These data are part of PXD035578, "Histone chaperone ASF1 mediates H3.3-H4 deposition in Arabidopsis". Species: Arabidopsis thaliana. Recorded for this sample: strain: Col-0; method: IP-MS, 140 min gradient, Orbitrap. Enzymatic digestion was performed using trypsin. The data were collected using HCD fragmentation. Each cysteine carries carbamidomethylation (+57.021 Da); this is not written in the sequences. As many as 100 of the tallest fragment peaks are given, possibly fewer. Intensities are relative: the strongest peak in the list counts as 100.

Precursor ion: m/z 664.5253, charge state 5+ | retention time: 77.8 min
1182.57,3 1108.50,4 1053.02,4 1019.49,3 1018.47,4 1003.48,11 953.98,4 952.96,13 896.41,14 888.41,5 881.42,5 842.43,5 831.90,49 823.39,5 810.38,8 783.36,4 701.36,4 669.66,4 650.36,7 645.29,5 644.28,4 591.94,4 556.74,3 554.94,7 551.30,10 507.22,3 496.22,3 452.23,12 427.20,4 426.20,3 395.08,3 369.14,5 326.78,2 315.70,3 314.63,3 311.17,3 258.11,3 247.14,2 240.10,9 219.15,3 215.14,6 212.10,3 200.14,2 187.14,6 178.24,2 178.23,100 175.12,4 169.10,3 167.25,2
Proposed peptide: QQEQFKPAEQVTLEPFERDHACVVGGYR, probability 0.90
Theoretical neutral mass: 3317.5888 Da | Mass error: +0.4 ppm | Matched intensity: 51% | Bonds covered: 13 of 27 | Observed mass: 3317.590 Da | Order not shown by the fragments: Q1-Q10, F16-D19, G25-Y27
Peak assignments: y1 = 175.12, y4 = 452.23, y5 = 551.30, y6 = 650.36, y7 = 810.38, y8 = 881.42, y9 = 1018.47, y13^2 = 783.36, y14^2 = 831.90, y14^3 = 554.94, y15^2 = 896.41, y16^2 = 952.96, y17^2 = 1003.48, y18^2 = 1053.02, y14-NH3^2 = 823.39, b2-NH3 = 240.10, b3-NH3 = 369.14, b4-H2O = 496.22, internal PA = 169.10, internal TL-CO = 187.14, internal TL = 215.14, internal PAEQ = 426.20